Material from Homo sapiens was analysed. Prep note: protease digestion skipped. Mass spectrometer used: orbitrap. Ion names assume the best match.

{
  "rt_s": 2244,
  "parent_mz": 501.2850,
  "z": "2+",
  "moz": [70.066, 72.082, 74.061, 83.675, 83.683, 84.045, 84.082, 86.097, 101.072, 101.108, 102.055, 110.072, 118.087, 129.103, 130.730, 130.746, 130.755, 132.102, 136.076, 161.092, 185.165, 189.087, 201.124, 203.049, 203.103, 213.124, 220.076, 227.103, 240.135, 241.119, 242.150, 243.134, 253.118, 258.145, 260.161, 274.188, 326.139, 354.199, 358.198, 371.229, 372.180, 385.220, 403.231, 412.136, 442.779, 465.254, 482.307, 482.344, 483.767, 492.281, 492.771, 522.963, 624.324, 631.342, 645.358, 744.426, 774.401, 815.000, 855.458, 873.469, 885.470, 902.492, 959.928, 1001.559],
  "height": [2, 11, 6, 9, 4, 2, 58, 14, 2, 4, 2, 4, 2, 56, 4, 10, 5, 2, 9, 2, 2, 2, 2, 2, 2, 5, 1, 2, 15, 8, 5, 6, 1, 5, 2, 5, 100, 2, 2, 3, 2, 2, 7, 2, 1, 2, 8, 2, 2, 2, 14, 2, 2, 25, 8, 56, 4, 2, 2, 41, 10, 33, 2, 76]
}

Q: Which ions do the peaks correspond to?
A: y1 +V (118.087) | y2 +R (274.188) | y3 +E (403.231) | y5 +EV (631.342) | y6 +I (744.426) | y7 +E (873.469) | b2 +KE (258.145) | b3 +I (371.229) | y3-H2O (385.220) | y7-H2O (855.458) | b2-H2O (240.135) | b2-NH3 (241.119) | b3-NH3 (354.199) | a1 (101.108) | precursor-H2O^2+ (492.281) | precursor-NH3^2+ (492.771) | precursor (1001.559) | int EIE (372.180) | Imm-V (72.082) | Imm-E-H2O (84.045) | Imm-K-NH3 (84.082) | Imm-L/I (86.097) | Imm-E (102.055)

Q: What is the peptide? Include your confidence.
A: KEIEVERV (confidence 0.99)